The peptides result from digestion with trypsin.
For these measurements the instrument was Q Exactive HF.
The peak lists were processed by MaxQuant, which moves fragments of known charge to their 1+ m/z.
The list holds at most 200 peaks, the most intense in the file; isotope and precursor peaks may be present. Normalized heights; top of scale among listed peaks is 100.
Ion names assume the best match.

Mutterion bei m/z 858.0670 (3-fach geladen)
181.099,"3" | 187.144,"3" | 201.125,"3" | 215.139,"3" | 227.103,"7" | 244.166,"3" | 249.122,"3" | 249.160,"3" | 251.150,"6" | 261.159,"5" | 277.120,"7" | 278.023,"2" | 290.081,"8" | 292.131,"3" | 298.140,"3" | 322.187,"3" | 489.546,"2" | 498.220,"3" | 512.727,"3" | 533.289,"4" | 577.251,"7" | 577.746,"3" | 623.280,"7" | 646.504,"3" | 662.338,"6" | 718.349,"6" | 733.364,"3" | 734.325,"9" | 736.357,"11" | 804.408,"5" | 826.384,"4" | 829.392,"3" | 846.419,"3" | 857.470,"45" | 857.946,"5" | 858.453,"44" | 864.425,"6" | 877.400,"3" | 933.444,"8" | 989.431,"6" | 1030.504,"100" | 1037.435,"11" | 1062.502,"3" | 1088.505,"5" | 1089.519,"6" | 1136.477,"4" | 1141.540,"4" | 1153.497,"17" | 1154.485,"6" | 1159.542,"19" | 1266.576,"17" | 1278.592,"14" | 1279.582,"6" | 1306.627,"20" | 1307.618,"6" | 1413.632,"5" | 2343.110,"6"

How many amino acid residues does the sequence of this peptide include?
Its length is 21 residues.

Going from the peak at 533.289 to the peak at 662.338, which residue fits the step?
The separation is 129.049, consistent with glutamate (E) at residue mass 129.043.

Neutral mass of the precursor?
2571.179 Da, obtained as 3 × (m/z − 1.00728).

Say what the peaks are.
533.289 is y4 | 662.338 is y5 | 733.364 is y6 | 804.408 is y7 | 933.444 is y8 | 1030.504 is y9 | 1159.542 is y10 | 1306.627 is y11 | 623.280 is b5 | 736.357 is b6 | 864.425 is b7 | 512.727 is b8^2 | 1153.497 is b9 | 577.251 is b9^2 | 1266.576 is b10 | 1413.632 is b11 | 1141.540 is y10-18 | 718.349 is b6-18 | 846.419 is b7-18 | 1136.477 is b9-17 | 227.103 is int EP | 249.122 is int FE-28 | 251.150 is int HL | 261.159 is int IF | 277.120 is int FE | 290.081 is int C[+57.0215]E | 298.140 is int PEA | 498.220 is int PEAAE

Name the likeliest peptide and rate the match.
EEHLNIQC[+57.0215]EIFEPEAAEEEKK, near certain

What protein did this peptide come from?
Fetuin B (fetub, E7FE90), residues 246 to 266.

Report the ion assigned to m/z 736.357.
For m/z 736.357, the assignment is b6: the first 6 residues (EEHLNI), charge 1+.